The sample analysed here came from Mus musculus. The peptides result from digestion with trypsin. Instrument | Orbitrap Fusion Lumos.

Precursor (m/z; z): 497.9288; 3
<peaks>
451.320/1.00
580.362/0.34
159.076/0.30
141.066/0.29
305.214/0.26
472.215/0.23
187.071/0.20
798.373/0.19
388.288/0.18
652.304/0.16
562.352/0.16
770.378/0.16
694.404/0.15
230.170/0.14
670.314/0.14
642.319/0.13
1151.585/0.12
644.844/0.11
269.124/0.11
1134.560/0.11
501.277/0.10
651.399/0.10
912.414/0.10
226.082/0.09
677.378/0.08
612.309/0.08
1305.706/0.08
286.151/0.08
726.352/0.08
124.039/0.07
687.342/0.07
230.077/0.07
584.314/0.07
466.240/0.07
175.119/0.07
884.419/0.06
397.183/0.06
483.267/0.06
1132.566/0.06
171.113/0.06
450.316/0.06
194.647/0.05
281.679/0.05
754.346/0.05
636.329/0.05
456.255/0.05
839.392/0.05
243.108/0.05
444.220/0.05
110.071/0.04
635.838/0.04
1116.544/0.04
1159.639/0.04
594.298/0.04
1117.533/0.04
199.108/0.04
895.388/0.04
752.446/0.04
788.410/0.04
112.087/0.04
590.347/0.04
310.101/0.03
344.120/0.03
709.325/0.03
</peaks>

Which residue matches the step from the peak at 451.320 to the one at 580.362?
Subtraction gives 129.042, which matches the residue mass of glutamate (E) (129.043).

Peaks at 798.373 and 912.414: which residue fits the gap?
That is a gap of 114.041, so it matches asparagine (N) (residue mass 114.043).

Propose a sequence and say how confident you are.
* GEERPTQNEK[+304.2071]	99%

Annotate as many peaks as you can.
112.087 Imm-R-NH3; 159.076 a2; 171.113 internal-PT-CO; 187.071 b2; 199.108 internal-PT; 243.108 internal-QN; 281.679 y2-H2O++; 286.151 internal-ER; 305.214 cleaved tag; 444.220 a4; 451.320 y1; 472.215 b4; 483.267 internal-RPTQ; 562.352 y2-H2O; 580.362 y2; 642.319 a6; 644.844 y8-NH3++; 652.304 b6-H2O; 670.314 b6; 677.378 y3-NH3; 694.404 y3; 770.378 a7; 798.373 b7; 884.419 a8; 895.388 b8-NH3; 912.414 b8; 1159.639 y7-NH3; 1305.706 y8